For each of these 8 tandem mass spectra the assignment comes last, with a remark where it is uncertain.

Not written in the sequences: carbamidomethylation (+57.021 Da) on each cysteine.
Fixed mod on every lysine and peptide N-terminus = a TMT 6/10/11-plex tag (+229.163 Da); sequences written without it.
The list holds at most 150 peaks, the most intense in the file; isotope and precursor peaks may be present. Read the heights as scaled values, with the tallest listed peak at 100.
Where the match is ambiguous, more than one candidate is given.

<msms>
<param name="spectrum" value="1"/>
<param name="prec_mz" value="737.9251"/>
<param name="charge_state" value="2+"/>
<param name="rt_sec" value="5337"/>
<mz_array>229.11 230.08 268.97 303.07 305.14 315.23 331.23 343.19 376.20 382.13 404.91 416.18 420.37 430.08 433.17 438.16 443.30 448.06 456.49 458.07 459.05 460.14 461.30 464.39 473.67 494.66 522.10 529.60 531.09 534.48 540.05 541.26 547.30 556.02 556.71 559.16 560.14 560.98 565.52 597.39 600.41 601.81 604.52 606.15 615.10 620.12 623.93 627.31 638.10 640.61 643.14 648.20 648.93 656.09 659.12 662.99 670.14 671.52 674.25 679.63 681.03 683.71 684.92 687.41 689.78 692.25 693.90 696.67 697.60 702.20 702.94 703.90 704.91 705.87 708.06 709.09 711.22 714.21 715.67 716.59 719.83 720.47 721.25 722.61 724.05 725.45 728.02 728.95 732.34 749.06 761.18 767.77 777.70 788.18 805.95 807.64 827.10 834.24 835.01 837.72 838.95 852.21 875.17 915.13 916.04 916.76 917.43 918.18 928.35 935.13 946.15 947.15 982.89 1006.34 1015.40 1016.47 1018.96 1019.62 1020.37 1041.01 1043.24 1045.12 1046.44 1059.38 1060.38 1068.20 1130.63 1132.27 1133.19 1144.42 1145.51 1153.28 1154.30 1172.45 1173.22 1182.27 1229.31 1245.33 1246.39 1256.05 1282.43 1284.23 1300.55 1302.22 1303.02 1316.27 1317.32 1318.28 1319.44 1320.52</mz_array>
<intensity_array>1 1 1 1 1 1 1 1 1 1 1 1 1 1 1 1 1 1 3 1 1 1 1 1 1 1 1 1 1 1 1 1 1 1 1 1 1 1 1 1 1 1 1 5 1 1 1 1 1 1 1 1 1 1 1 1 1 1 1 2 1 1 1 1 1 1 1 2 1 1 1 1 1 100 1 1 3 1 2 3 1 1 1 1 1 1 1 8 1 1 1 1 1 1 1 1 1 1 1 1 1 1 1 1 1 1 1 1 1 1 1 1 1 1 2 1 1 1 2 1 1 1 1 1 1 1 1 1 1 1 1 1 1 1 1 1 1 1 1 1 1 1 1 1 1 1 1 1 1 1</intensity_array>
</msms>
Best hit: TESTLNALLQR
Est. probability: 0.90
Calculated monoisotopic mass: 1473.8354 Da
Protein: Neuronal pentraxin-2 (Nptx2, O70340)
Ion assignments: prec-H2O++ at 728.95

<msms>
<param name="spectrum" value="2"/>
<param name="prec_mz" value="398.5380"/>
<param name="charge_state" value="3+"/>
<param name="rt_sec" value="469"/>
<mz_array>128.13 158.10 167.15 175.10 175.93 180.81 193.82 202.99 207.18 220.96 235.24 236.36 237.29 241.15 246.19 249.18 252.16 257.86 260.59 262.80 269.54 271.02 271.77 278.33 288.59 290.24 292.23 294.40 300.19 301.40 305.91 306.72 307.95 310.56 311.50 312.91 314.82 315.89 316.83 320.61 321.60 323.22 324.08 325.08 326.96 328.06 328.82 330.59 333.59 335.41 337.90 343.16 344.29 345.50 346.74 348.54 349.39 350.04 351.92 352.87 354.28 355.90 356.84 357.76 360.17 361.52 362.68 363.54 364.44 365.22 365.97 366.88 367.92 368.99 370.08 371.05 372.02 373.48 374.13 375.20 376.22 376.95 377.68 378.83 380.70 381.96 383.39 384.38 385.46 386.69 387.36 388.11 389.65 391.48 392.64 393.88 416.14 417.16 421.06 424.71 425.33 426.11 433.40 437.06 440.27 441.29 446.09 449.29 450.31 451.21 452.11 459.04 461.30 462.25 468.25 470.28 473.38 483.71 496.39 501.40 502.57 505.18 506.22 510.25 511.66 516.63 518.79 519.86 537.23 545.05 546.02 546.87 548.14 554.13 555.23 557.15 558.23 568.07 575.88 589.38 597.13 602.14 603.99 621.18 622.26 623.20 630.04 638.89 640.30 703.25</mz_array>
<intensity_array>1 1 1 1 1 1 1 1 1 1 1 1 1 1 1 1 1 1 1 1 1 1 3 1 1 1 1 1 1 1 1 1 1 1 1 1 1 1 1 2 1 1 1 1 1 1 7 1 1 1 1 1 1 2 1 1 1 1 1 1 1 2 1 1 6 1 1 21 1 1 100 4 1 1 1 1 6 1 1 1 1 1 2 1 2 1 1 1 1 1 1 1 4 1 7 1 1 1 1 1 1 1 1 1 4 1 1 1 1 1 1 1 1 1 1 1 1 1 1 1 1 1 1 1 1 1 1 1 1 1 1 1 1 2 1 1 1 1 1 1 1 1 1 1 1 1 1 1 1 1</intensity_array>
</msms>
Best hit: RSS(+79.97)NPPAR
Est. probability: 0.35
Other contenders: RS(+79.97)SNPPAR, probability 0.30; something unlisted, probability 0.35
Ion assignments for the first candidate: b3-H3PO4++ at 271.77; b4-H3PO4++ at 328.82; y7-H3PO4++ at 355.90; prec-H3PO4+++ at 365.97; prec-H2O+++ at 392.64; y4 at 440.27; y4 13C at 441.29

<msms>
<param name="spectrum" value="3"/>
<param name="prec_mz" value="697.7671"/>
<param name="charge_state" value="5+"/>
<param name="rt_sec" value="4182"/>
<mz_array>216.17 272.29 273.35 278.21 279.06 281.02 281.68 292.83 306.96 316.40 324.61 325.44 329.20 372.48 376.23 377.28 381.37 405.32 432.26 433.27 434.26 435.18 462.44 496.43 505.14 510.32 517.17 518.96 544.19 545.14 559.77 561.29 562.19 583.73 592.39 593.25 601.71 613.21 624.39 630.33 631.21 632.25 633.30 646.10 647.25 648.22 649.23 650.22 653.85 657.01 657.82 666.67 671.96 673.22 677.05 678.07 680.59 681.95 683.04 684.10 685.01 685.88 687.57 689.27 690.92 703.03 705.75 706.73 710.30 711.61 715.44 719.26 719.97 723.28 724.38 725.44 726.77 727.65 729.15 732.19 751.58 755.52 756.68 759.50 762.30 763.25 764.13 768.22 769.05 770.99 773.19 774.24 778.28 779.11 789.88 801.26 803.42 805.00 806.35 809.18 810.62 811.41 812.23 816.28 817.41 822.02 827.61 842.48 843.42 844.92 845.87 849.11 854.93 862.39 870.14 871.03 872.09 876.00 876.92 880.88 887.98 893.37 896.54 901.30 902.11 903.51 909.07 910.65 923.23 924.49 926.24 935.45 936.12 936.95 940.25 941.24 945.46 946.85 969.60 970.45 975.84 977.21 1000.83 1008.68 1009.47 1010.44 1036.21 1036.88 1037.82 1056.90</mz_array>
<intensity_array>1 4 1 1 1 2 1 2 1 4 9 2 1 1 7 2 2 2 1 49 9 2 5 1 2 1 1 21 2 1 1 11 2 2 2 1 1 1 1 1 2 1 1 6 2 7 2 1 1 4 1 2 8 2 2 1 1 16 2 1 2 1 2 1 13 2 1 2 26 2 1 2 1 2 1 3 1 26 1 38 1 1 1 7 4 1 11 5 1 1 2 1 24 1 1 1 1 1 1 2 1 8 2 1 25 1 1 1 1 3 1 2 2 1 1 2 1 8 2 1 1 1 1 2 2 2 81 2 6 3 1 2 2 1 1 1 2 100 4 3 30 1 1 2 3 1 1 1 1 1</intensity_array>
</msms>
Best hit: unidentified

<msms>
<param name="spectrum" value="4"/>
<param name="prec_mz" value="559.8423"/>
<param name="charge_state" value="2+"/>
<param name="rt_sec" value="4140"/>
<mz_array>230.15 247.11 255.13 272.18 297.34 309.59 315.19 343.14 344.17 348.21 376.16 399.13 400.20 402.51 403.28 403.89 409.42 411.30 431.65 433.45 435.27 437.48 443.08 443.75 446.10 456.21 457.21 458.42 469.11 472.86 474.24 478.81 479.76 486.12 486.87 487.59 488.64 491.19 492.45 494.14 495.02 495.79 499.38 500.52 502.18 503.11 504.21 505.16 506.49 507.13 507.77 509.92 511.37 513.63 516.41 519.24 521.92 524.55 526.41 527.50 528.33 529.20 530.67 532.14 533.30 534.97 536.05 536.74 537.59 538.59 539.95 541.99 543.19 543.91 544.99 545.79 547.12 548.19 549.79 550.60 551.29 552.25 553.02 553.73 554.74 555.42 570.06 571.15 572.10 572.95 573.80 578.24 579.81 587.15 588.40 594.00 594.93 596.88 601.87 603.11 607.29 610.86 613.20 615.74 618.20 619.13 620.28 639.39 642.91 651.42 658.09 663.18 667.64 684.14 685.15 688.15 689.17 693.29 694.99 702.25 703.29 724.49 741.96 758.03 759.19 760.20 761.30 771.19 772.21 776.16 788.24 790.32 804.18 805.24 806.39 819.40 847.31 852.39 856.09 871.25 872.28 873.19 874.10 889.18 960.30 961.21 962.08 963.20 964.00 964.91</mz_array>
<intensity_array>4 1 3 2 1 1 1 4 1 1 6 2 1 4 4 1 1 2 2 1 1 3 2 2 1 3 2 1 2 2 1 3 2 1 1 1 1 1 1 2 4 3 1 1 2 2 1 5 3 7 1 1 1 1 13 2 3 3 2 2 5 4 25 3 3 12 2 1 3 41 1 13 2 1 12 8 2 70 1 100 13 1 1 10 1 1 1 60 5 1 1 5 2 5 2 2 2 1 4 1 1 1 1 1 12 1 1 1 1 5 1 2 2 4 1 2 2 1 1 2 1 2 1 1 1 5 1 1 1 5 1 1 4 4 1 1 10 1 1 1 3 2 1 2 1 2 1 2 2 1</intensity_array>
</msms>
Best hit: no confident match

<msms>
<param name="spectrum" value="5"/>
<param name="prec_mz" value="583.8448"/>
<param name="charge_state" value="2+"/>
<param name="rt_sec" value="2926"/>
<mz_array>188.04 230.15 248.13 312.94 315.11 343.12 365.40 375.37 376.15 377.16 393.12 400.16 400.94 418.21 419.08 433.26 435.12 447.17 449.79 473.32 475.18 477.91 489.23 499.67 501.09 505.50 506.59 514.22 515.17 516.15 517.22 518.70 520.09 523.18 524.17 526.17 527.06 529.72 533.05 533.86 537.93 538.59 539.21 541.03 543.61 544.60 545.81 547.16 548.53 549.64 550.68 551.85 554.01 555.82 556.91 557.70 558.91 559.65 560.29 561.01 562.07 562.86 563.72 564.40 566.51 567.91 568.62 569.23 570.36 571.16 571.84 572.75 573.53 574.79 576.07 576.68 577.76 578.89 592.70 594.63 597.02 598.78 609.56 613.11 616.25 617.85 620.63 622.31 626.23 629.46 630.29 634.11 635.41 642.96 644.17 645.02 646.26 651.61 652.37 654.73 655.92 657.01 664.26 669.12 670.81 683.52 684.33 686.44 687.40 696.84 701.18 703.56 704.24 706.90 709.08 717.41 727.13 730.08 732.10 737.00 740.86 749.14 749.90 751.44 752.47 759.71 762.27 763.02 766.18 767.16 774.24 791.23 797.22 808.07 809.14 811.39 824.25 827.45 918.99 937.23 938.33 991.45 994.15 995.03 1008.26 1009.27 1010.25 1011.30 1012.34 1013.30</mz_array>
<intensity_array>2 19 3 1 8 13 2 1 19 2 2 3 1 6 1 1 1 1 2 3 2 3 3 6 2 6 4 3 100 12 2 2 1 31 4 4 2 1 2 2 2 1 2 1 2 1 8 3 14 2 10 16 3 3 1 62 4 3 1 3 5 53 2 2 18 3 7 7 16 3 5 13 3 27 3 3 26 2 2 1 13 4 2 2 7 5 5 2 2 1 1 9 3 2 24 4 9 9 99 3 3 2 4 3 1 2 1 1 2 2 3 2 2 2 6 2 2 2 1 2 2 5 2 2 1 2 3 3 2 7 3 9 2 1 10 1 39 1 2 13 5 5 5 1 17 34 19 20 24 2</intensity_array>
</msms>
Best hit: no reliable match

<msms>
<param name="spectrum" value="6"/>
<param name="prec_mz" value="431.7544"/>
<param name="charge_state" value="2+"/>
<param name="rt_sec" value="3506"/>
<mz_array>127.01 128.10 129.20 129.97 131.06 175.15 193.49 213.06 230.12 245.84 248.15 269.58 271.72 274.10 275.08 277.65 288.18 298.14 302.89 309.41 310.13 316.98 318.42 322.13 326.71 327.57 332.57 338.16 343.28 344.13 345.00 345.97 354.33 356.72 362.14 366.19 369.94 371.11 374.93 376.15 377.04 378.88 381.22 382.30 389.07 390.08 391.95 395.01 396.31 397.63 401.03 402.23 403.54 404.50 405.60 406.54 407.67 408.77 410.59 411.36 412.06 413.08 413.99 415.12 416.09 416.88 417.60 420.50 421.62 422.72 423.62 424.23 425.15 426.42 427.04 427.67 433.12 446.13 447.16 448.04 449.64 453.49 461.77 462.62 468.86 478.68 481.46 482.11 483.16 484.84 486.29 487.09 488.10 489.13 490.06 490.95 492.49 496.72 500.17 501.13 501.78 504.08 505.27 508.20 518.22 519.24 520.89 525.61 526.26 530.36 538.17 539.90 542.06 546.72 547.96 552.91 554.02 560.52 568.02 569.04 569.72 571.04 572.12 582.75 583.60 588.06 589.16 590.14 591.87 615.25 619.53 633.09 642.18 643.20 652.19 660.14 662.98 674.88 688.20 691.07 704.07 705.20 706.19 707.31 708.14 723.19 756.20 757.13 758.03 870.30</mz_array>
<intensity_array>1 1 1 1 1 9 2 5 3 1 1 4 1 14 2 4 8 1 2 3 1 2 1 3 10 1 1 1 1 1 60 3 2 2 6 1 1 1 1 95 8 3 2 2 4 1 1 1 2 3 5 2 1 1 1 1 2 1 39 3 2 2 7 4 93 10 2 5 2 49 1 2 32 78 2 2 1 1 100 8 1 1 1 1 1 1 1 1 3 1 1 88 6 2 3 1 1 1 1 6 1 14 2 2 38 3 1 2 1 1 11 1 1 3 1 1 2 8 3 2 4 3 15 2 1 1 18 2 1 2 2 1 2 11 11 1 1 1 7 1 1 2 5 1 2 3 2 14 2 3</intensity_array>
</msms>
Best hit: unassigned

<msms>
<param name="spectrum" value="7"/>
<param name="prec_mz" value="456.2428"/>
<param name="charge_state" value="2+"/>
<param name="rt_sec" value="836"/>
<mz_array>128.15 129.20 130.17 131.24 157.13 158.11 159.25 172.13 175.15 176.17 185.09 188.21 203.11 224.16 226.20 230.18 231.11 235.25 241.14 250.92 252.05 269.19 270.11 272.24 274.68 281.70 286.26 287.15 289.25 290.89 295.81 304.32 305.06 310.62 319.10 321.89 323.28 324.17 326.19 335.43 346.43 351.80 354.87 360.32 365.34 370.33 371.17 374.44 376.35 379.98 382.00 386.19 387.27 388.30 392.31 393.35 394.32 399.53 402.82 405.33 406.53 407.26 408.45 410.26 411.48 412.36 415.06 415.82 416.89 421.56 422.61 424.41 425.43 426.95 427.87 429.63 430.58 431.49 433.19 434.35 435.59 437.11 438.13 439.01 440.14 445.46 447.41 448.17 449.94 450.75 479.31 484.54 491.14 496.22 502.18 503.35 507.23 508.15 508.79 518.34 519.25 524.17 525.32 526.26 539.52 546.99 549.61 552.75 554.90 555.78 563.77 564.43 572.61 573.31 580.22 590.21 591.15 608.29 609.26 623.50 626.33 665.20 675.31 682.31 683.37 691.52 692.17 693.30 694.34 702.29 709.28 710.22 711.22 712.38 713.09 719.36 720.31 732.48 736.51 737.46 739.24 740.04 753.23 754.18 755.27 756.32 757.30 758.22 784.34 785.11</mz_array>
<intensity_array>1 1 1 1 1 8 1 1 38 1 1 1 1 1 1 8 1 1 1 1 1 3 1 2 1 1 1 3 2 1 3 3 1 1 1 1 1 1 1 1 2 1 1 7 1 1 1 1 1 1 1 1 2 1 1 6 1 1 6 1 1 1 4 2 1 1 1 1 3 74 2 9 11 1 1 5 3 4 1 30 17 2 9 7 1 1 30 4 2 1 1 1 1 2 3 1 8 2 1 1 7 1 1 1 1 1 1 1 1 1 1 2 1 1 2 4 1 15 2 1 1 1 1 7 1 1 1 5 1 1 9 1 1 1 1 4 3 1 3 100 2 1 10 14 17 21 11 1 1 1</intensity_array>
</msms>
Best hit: unidentified

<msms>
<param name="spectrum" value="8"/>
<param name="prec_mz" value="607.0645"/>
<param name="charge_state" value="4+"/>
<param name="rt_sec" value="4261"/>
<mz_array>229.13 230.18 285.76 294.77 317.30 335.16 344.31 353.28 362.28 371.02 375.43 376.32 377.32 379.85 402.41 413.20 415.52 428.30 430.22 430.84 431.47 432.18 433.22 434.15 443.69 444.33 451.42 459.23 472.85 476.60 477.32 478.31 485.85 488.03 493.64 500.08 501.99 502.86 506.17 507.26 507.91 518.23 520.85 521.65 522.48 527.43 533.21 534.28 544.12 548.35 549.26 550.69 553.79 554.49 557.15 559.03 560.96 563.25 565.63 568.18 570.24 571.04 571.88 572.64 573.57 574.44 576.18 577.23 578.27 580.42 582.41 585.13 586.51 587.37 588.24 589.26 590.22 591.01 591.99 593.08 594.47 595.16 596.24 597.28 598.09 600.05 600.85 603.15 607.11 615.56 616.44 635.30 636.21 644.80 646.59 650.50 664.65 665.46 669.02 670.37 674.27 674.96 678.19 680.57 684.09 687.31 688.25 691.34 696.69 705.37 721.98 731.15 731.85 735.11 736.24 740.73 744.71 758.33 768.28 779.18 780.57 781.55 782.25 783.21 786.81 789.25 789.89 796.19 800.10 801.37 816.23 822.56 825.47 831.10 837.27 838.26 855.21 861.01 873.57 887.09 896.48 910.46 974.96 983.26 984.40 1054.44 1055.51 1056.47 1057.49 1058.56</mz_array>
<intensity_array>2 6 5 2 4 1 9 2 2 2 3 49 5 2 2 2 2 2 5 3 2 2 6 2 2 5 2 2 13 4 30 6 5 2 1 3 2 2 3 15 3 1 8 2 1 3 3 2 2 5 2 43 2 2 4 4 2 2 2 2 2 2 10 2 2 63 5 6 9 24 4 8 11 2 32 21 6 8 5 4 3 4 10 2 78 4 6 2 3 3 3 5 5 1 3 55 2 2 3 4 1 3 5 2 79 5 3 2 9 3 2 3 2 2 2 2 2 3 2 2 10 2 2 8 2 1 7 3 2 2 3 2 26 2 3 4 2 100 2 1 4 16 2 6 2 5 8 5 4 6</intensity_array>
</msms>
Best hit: not identified

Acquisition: This sample is of Mus musculus origin. Digestion enzyme: trypsin. Ions fragmented via CID. MS2 resolution: low (0.5 m/z tolerance).